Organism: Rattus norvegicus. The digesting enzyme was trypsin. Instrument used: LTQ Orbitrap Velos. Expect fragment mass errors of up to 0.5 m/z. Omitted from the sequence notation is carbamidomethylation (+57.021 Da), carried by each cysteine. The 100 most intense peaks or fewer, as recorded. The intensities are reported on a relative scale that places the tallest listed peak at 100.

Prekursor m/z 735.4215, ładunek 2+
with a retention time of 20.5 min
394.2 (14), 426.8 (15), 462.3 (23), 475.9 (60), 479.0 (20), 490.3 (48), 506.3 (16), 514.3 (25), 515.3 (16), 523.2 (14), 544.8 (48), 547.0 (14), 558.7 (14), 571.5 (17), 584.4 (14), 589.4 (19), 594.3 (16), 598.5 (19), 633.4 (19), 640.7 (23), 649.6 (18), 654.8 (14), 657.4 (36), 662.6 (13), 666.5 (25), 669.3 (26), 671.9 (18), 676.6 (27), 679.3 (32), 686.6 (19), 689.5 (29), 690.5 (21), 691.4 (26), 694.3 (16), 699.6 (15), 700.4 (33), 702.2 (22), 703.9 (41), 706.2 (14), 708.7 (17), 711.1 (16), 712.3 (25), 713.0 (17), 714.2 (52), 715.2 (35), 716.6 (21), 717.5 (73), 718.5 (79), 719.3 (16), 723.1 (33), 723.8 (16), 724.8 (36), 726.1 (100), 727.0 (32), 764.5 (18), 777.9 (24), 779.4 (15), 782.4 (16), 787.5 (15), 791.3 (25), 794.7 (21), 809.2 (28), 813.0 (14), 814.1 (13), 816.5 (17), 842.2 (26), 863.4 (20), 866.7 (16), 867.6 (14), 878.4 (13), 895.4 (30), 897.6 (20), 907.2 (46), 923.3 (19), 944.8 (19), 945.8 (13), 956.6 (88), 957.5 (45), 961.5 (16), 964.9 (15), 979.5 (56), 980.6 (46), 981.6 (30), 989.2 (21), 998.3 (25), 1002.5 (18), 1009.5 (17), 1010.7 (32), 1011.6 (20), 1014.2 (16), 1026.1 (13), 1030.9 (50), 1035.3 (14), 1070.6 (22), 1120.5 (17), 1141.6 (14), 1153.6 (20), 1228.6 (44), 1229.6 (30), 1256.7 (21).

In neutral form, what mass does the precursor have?
The calculation (m/z − 1.00728) × 2 returns 1468.828 Da.

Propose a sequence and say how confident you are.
{"IKSANPGISIGDVAK": 0.99}

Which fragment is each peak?
479.0 = y10++, 514.3 = b5, 584.4 = y6-H2O, 594.3 = b6-NH3, 689.5 = y7, 726.1 = precursor-H2O++, 764.5 = b8-NH3, 956.6 = y10, 957.5 = y10 13C, 1070.6 = y11, 1141.6 = y12, 1153.6 = b12, 1228.6 = y13, 1229.6 = y13 13C

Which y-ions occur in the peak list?
y7, y10, y11, y12 and y13.

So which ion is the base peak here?
The ion precursor-H2O++ gives the peak at m/z 726.1; it corresponds to the whole peptide after loss of water.